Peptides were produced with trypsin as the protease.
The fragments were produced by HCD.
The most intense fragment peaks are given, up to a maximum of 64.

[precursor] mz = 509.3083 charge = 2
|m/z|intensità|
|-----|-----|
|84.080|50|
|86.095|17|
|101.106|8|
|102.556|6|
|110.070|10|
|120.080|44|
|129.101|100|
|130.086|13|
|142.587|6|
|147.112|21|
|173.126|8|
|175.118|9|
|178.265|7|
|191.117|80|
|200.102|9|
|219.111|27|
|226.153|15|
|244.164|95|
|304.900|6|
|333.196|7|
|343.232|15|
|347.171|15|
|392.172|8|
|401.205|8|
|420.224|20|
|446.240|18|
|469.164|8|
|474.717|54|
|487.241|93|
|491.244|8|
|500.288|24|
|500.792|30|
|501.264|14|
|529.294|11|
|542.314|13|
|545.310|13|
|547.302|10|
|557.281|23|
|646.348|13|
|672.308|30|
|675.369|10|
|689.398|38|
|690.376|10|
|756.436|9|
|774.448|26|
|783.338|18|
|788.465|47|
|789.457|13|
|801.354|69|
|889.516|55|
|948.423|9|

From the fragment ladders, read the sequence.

Precursor m/z 509.3083, charge 2+, neutral mass 1016.602 Da.

y-ion series, C-terminus onward, starting at 19.018 (water plus a proton):
y1 147.112: +128.094 = K
y2 244.164: +97.052 = P
y3 343.232: +99.068 = V
y? 689.398: +346.166 = an unresolved gap
y? 788.465: +99.067 = V
y? 889.516: +101.051 = T
MH+ - last y ion: 128.09 = K

Putting the steps together: KTV(346.166 Da)VPK. This is not a full sequence.

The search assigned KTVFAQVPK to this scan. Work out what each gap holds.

FAQ weighs 346.164, for the gap of 346.166.
The whole peptide comes to 1016.602 Da, against 1016.602 measured.

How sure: 99%
Peak annotations:
y1+	147.112
y2+	244.164
y3+	343.232
y6+	689.398
y7+	788.465
y8+	889.516
b7+	774.448
y1-H2O+	129.101
y1-NH3+	130.086
y2-H2O+	226.153
b7-H2O+	756.436
a1+	101.106
prec-NH3++	500.792
int. FAQ	347.171
int. VFAQ	446.240
imm(K-NH3)	84.080
imm(F)	120.080
Probably co-isolated: AFEDHSWK (2+), giving b2+ 219.111, y3+ 420.224, y4+ 557.281, y5+ 672.308, y6+ 801.354, y7+ 948.423